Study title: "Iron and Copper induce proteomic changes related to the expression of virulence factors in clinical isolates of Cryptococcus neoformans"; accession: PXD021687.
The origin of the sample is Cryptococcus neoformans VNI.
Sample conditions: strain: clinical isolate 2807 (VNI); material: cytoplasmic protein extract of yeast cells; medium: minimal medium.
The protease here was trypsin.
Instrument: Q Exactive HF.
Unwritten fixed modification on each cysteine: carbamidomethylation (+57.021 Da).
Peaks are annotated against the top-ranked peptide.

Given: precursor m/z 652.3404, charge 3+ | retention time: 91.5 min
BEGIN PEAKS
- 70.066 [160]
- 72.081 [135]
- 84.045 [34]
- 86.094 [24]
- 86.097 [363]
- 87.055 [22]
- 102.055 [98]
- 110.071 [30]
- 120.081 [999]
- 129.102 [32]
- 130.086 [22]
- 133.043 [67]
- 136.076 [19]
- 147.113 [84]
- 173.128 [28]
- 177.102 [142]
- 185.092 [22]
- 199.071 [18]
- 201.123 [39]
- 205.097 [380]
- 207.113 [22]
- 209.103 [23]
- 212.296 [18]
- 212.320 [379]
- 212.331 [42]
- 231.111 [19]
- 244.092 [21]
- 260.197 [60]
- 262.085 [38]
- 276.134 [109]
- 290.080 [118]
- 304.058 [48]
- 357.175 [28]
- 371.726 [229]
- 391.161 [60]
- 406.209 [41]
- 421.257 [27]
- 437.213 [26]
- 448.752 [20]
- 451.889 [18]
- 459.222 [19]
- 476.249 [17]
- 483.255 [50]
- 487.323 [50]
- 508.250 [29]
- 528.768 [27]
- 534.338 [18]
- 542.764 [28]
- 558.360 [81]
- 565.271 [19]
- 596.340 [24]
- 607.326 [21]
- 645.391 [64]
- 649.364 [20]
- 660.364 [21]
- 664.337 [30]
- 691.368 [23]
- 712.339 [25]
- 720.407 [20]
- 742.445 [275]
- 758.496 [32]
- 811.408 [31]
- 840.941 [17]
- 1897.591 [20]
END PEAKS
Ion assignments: 147.11 (y1), 260.20 (y2), 487.32 (y5), 558.36 (y6), 645.39 (y7), 742.45 (y8), 371.73 (y8^2), 205.10 (b2), 276.13 (b3), 391.16 (b4), 712.34 (b7), 811.41 (b8), 406.21 (b8^2), 542.76 (b10^2), 129.10 (y1-H2O), 130.09 (y1-NH3), 177.10 (a2), 185.09 (int PS), 209.10 (int AH), 244.09 (int GAD), 262.09 (int CE-CO), 290.08 (int CE), 357.18 (int GADL), 421.26 (int LAHV), 437.21 (int DLAH), 483.26 (int PSAGAV), 70.07 (imm. P), 72.08 (imm. V), 84.05 (imm. E-H2O), 86.10 (imm. L/I), 102.06 (imm. E), 110.07 (imm. H), 120.08 (imm. F), 133.04 (imm. C(cam))
First choice: FGADLAHVICEPSAGAVIK, probability 0.99
Modified residues: only the fixed ones | Chemical formula: C87H139N23O26S | Error: +0.6 ppm | Share of listed intensity explained: 79% | Bond coverage: 12 of 18 | Order not fixed by the main ion series: F1-G2, L5-H7, I9-C10, G15-V17